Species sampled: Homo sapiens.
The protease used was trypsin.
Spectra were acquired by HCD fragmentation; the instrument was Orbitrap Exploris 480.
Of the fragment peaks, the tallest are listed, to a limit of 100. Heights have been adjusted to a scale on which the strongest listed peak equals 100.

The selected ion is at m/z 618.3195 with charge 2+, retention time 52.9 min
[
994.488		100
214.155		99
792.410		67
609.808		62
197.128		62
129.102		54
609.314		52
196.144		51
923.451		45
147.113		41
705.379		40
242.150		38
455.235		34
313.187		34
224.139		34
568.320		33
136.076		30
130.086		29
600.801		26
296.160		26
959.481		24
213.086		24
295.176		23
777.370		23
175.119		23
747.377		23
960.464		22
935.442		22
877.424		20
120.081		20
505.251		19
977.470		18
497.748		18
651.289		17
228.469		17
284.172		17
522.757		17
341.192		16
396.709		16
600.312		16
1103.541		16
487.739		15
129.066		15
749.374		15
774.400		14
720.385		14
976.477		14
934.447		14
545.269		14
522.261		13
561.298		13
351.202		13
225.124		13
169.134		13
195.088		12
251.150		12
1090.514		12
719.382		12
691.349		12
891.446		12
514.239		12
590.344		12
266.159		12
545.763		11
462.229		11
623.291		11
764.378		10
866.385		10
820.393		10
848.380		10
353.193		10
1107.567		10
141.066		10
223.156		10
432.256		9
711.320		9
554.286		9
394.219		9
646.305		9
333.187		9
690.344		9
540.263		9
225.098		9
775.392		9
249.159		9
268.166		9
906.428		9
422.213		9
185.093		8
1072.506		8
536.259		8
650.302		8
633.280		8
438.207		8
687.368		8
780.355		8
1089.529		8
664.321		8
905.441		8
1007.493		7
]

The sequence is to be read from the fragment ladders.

The precursor sits at m/z 618.3195 with charge 2+, so the neutral mass is 1234.624 Da.

The y-ion series, read from the C-terminus, with a start of 19.018 (water plus a proton):
y1 147.113: +128.095 = K
y2 284.172: +137.059 = H
y3 341.192: +57.020 = G
y4 455.235: +114.043 = N
y5 568.320: +113.085 = L/I
y6 705.379: +137.059 = H
y7 792.410: +87.031 = S
y8 923.451: +131.041 = M
y9 994.488: +71.037 = A
y10 1107.567: +113.079 = L/I
Gap from the last y ion to MH+: 128.06 = Q

Reading the b ions from the N-terminus, with a proton (1.007) as the start:
b2 242.150: +241.143 = a gap, perhaps L/I + Q
b3 313.187: +71.037 = A
b? 1089.529: +776.342 = a gap that this step does not resolve
What remains between the final b ion and the whole peptide (MH+, less water)? 128.09 = K

QLAMSHLNGHK, calculated mass 1234.624 Da, is the peptide that was matched. The steps do not tell L from I, so the letters chosen there are not shown by the ladders.

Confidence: almost certain, 99%
Fragment annotation:
  147.11 y1
  284.17 y2
  341.19 y3
  455.24 y4
  568.32 y5
  705.38 y6
  353.19 y6(2+)
  792.41 y7
  396.71 y7(2+)
  923.45 y8
  462.23 y8(2+)
  994.49 y9
  497.75 y9(2+)
  1107.57 y10
  554.29 y10(2+)
  242.15 b2
  313.19 b3
  1089.53 b10
  545.27 b10(2+)
  129.10 y1-H2O
  130.09 y1-NH3
  266.16 y2-H2O
  438.21 y4-NH3
  774.40 y7-H2O
  905.44 y8-H2O
  906.43 y8-NH3
  976.48 y9-H2O
  977.47 y9-NH3
  224.14 b2-H2O
  225.12 b2-NH3
  295.18 b3-H2O
  296.16 b3-NH3
  650.30 b6-H2O
  651.29 b6-NH3
  764.38 b7-NH3
  934.45 b9-H2O
  935.44 b9-NH3
  1072.51 b10-NH3
  536.26 b10-H2O(2+)
  214.16 a2
  609.31 parent-H2O(2+)
  609.81 parent-NH3(2+)
  195.09 int GH
  223.16 int HL-CO
  225.10 int SH
  251.15 int HL
  422.21 int HLNG